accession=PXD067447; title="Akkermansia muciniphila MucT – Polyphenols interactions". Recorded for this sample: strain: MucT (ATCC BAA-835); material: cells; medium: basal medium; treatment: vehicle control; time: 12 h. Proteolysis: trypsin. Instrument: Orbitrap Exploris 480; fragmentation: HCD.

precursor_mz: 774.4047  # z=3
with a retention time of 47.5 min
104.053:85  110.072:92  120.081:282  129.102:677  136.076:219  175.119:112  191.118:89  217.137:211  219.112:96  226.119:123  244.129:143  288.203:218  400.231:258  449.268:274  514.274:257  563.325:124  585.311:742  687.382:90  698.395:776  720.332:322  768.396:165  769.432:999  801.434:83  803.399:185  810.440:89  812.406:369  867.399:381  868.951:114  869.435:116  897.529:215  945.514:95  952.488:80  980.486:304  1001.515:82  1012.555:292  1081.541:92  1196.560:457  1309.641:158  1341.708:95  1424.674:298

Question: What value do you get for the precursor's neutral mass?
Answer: The m/z less the proton mass (1.00728), all multiplied by 3, is 2320.192 Da.

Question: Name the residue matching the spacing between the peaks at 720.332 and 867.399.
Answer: Peak-to-peak difference 147.067; matches phenylalanine (F), residue mass 147.068.

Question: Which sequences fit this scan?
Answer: YRDLGDFITDLDKAIANPAGR
Probability correct: 99%
Alternatives: none found

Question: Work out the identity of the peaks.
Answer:
y1 +R: 175.119
y4 +PAG: 400.231
y5 +N: 514.274
y6 +A: 585.311
y7 +I: 698.395
y8 +A: 769.432
y9 +K: 897.529
y9(2+): 449.268
y10 +D: 1012.555
y11(2+) +L: 563.325
y13 +TD: 1341.708
y15(2+) +FI: 801.434
y19(2+): 1001.515
b6: 720.332
b7 +F: 867.399
b8 +I: 980.486
b9 +T: 1081.541
b10 +D: 1196.560
b11 +L: 1309.641
b12 +D: 1424.674
b14(2+) +KA: 812.406
b15(2+) +I: 868.951
b14-18(2+): 803.399
b17-18(2+): 952.488
precursor-18(3+): 768.396
internal PAG: 226.119
internal DK: 244.129
imm(F): 120.081
imm(Y): 136.076

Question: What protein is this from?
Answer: Serine/threonine protein kinase (Amuc_0196, B2UM91), residues 244 to 264.

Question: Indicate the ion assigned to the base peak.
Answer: The peak at m/z 769.432 comes from y8, that is, the last 8 residues (AIANPAGR), charge 1+.

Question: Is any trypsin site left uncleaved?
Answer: Missed cleavage count: 2; located after R2 and K13.

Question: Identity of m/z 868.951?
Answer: The m/z 868.951 peak is b15(2+), meaning the first 15 residues (YRDLGDFITDLDKAI), charge 2+.